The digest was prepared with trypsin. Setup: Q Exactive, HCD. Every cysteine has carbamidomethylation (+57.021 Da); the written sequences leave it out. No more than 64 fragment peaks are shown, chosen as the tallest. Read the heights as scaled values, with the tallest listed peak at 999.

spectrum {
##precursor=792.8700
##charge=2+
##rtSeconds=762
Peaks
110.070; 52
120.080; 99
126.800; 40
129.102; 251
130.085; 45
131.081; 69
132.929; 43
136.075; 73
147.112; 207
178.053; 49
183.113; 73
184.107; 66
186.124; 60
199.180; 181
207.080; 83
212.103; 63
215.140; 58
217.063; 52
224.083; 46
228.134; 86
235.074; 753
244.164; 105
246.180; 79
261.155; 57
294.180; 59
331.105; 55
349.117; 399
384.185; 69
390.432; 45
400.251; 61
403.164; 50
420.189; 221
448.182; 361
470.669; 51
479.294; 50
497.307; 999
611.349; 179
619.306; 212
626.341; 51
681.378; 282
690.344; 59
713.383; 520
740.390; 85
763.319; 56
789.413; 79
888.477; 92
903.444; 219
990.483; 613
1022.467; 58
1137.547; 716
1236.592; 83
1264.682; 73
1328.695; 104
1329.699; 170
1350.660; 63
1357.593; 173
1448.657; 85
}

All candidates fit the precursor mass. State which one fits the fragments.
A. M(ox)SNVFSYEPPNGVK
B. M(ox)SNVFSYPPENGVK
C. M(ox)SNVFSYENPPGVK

M(ox)SNVFSYENPPGVK, option C. Matched b and y fragment ions: 11 for A, 10 for B and 13 for C.

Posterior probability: 99%
Peak annotations: immonium F (120.080), y1-H2O (129.102), y1-NH3 (130.085), immonium Y (136.075), y1 (147.112), NP-CO internal (184.107), a2 (207.080), NP internal (212.103), b2-H2O (217.063), b2 (235.074), y2 (246.180), b3-H2O (331.105), b3 (349.117), b4-CH4SO (384.185), y4 (400.251), a4 (420.189), b4 (448.182), y5 (497.307), y6 (611.349), y7 (740.390), y8 (903.444), y9 (990.483), y10 (1137.547), y12 (1350.660)